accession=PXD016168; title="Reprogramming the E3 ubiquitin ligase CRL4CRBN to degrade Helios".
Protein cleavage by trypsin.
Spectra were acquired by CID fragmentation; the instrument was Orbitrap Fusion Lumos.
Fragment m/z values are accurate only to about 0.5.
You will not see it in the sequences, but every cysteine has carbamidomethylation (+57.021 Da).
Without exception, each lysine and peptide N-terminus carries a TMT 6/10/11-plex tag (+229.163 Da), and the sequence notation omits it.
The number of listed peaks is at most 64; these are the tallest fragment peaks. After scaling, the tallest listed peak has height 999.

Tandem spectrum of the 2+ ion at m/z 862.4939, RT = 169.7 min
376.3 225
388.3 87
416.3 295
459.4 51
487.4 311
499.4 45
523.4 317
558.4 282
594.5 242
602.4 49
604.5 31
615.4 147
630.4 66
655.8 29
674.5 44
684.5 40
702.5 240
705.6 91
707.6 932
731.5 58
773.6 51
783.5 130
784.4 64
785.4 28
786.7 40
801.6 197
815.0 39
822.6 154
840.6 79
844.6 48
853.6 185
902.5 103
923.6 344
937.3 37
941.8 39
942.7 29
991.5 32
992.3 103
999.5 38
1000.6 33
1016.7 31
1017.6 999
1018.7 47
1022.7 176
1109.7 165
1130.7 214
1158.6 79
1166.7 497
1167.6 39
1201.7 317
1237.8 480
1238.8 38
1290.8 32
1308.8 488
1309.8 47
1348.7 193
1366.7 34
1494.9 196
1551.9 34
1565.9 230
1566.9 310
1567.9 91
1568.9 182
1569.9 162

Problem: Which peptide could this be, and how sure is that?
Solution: WAAGSVTDLAFK (0.99)

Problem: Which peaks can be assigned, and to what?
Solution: 376.3: y1 | 388.3: a1 | 416.3: b1 | 459.4: a2 | 487.4: b2 | 523.4: y2 | 558.4: b3 | 594.5: y3 | 615.4: b4 | 674.5: a5 | 684.5: b5-H2O | 702.5: b5 | 707.6: y4 | 773.6: a6 | 783.5: b6-H2O | 784.4: b6-H2O isotope | 801.6: b6 | 822.6: y5 | 853.6: prec-H2O++ | 902.5: b7 | 923.6: y6 | 999.5: b8-H2O | 1017.6: b8 | 1018.7: b8 isotope | 1022.7: y7 | 1109.7: y8 | 1130.7: b9 | 1166.7: y9 | 1167.6: y9 isotope | 1201.7: b10 | 1237.8: y10 | 1238.8: y10 isotope | 1290.8: y11-H2O | 1308.8: y11 | 1309.8: y11 isotope | 1348.7: b11

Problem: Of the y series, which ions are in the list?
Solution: y1, y2, y3, y4, y5, y6, y7, y8, y9, y10 and y11.

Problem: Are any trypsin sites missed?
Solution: Count: 0.